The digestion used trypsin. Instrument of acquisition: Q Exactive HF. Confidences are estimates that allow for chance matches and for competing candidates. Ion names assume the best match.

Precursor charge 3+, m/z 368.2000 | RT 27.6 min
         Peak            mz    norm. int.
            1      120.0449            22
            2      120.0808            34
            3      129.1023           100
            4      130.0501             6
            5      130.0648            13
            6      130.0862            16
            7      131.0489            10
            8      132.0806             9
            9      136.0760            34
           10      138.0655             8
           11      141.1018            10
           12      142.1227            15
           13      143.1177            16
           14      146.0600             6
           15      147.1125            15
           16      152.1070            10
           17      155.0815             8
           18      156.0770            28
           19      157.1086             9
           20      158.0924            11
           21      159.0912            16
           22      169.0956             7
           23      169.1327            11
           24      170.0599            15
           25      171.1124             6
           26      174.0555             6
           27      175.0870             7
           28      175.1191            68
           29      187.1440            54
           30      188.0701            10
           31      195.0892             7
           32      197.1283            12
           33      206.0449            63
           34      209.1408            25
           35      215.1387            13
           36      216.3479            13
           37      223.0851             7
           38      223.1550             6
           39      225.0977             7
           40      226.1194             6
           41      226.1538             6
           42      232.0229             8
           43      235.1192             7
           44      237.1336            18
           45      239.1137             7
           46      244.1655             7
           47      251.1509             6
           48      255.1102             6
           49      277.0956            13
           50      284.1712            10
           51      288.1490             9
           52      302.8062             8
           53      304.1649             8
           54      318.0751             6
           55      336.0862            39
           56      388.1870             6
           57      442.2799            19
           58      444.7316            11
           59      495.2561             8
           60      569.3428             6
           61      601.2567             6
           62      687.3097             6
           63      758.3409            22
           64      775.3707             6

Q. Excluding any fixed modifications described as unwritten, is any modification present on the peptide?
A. No, nothing to report.

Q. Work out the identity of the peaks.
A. y1 175.1191 | y4(2+) 288.1490 | y6 775.3707 | y6(2+) 388.1870 | y7(2+) 444.7316 | y8(2+) 495.2561 | b2 215.1387 | y1-18 157.1086 | y1-17 158.0924 | y5-17 687.3097 | y6-17 758.3409 | b2-18 197.1283 | a2 187.1440

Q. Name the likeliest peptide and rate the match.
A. LTIAEERDR
Chance of being right: 0.99